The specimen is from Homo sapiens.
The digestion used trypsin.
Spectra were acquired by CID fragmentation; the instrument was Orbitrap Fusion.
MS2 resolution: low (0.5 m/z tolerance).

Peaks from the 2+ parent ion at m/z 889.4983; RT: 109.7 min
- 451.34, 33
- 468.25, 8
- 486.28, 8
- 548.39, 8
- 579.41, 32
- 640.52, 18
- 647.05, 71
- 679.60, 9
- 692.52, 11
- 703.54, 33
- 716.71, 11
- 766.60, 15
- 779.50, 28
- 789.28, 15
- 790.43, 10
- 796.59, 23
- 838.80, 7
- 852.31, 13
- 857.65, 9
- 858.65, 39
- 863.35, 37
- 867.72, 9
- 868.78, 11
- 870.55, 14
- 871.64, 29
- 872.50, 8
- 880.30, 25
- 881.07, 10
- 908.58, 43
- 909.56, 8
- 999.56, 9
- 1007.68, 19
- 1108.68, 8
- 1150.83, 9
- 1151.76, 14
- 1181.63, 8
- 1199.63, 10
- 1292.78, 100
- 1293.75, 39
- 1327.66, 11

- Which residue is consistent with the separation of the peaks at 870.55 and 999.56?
  gap=129.01; residue=glutamate (E); residue mass=129.04

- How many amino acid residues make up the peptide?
  Number of residues: 14.

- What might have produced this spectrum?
  1. SVGELPSTVESLQK[TMTpro], confident

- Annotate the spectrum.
  451.34 (y1), 579.41 (y2), 692.52 (y3), 779.50 (y4), 908.58 (y5), 1007.68 (y6), 1108.68 (y7), 1292.78 (y9), 647.05 (y9 2+), 703.54 (y10 2+), 796.59 (y12 2+), 486.28 (b5), 870.55 (b9), 999.56 (b10), 1199.63 (b12), 1327.66 (b13), 468.25 (b5-H2O), 1181.63 (b12-H2O), 909.56 (y5 M+1), 1293.75 (y9 M+1)

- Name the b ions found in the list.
  b5, b9, b10, b12 and b13.

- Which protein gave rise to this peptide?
  Cytoskeleton-associated protein 4 (CKAP4, Q07065), residues 492 to 505.